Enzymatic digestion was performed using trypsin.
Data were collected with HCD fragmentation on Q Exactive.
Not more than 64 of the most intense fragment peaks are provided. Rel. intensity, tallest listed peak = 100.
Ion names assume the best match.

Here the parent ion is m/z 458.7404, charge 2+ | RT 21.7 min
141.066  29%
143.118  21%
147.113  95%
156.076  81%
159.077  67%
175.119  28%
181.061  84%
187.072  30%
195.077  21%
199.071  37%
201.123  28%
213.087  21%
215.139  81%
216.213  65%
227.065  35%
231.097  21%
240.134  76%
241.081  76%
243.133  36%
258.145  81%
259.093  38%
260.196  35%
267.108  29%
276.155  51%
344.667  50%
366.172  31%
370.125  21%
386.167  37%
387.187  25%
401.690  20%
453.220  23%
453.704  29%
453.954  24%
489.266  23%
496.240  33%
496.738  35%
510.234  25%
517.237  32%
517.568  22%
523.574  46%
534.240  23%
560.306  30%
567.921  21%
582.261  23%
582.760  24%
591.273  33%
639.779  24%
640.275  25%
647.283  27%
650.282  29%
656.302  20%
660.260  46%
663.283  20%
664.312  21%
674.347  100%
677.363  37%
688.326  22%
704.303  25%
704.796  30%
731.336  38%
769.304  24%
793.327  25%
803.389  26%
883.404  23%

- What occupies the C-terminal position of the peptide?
  That is lysine (K).

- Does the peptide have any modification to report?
  Negative.

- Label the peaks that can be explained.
  147.113 = y1; 215.139 = a2; 243.133 = b2; 260.196 = y2; 489.266 = y5; 560.306 = y6; 674.347 = y7; 803.389 = y8

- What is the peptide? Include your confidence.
  LENAGGDLK
Reliability: 0.99
Alternatives: none found

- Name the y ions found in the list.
  y1, y2, y5, y6, y7 and y8.

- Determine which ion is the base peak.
  The peak at m/z 674.347 comes from y7, that is, the last 7 residues (NAGGDLK), charge 1+.

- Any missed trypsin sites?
  No, none.